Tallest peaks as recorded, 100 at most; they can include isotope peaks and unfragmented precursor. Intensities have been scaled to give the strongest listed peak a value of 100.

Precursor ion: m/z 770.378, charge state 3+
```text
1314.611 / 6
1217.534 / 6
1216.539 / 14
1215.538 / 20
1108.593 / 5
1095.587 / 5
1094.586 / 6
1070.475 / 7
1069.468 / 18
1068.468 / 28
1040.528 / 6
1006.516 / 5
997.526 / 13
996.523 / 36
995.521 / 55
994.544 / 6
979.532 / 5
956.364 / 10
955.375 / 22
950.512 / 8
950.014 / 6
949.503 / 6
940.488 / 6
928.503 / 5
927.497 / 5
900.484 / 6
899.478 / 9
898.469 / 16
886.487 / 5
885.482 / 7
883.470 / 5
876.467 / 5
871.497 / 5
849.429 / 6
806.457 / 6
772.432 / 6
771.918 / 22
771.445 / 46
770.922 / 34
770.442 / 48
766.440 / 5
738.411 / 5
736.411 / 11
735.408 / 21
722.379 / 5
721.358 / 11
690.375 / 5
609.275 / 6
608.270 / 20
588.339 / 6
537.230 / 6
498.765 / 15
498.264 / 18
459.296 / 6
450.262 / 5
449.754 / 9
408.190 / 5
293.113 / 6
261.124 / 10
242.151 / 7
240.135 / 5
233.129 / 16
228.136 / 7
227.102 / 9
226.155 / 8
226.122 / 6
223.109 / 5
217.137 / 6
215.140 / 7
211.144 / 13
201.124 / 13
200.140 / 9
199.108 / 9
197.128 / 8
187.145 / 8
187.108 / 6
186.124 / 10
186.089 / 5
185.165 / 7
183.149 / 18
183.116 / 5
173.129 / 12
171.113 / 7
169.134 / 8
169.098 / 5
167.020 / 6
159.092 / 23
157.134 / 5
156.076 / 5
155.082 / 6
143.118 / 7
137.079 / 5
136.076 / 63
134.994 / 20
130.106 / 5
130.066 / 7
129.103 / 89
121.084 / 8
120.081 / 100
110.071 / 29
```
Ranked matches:
1. KMSNYDTDLFVPYFEAIQK | probable, 90%
Modifications: none
Chemical formula: C107H157N23O32S
Theoretical neutral mass: 2308.1086 Da
Explained intensity: 50%
Protein match: Alanine--tRNA ligase, cytoplasmic (AARS1, P49588)
Residues: 254-272
Organism: Homo sapiens
Measured neutral mass: 2308.112 Da
Order not fixed by the main ion series: K1-D8, A16-K19
Interpreted peaks:
120.081 → Imm-F
129.103 → y1-18
136.076 → Imm-Y
995.521 → y8
996.523 → y8 M+1
1068.468 → b9
955.375 → b8
735.408 → y6
608.270 → b10(2+)
1215.538 → b10
498.264 → y8(2+)
1069.468 → b9 M+1
898.469 → y7
498.765 → y8(2+) M+1
1216.539 → b10 M+1
997.526 → y8 M+2
721.358 → internal-PYFEAI
736.411 → y6 M+1
899.478 → y7 M+1
121.084 → Imm-F M+1
1070.475 → b9 M+2
459.296 → y4
1314.611 → b11
1217.534 → b10 M+2
588.339 → y5
900.484 → y7 M+2
1094.586 → y9
137.079 → Imm-Y M+1
130.106 → y1-18 M+1
1095.587 → y9 M+1
408.190 → internal-PYF

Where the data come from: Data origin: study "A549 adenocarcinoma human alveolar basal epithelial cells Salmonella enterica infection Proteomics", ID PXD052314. Species in the dataset: Escherichia coli and Homo sapiens. The peptides went into the measurement without being digested by a protease. Setup: Orbitrap Exploris 480, HCD.